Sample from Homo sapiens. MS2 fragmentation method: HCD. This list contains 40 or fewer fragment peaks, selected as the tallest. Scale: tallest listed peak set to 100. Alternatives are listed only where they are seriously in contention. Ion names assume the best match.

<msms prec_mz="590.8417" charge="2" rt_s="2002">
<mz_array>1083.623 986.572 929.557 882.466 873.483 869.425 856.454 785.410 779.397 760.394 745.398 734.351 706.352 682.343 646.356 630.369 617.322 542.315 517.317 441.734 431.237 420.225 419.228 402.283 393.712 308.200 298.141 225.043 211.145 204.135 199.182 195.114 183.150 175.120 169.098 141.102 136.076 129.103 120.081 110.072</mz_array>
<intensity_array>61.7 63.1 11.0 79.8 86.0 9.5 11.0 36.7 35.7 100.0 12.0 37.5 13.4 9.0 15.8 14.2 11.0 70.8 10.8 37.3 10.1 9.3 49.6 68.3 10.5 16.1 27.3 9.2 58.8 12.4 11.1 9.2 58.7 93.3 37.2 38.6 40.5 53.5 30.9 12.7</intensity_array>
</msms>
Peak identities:
- y1, 175.120
- y3, 402.283
- y4, 517.317
- y5, 646.356
- y6, 760.394
- y7, 873.483
- y8, 986.572
- y9, 1083.623
- y9 2+, 542.315
- b2, 195.114
- b3, 308.200
- b7, 779.397
- y7-NH3, 856.454
- internal PL-CO, 183.150
- internal PL, 211.145
- internal PLINED, 682.343
Ranked matches: {"PPLINEDVKR": "99%"}
Modifications: none
Monoisotopic mass: 1179.6612 Da
Precursor error: +6.5 ppm
Backbone bonds with an ion: 8 of 9
Protein match: Dolichyl-diphosphooligosaccharide--protein glycosyltransferase subunit 1 (RPN1, P04843)